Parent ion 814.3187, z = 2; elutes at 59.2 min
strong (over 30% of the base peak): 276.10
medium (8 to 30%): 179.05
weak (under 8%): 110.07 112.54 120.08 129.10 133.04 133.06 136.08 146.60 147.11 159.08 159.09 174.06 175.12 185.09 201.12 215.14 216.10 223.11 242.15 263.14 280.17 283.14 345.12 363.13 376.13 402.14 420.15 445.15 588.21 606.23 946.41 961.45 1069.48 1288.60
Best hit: SQC(cam)C(cam)SSLGAAWGSPC(cam)
Confidence: 0.99
Competing matches: nothing close
Mods: carbamidomethylation on C3, carbamidomethylation on C4 and carbamidomethylation on C15 | Formula: C64H98N20O24S3 | Calculated monoisotopic mass: 1626.6225 Da | Intensity explained: 76% | Cleavages seen: 7 of 14 | Protein's organism: Homo sapiens | Specificity: one end was not made by the enzyme
Interpreted peaks:
133.04 → immonium C(cam)
159.09 → immonium W
179.05 → y1
185.09 → internal SP
201.12 → internal SL
216.10 → b2
242.15 → internal LGA
276.10 → y2
345.12 → y3-18
363.13 → y3
376.13 → b3
402.14 → y4-18
420.15 → y4
606.23 → y5

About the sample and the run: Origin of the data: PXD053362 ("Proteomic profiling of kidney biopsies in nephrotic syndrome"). Organism: Homo sapiens. The sample: material: laser-microdissected kidney biopsy tissue (FFPE); clinical group: idiopathic nephrotic syndrome. Enzyme: trypsin. The mass spectrometer used was Orbitrap Exploris 480, with HCD as the fragmentation method.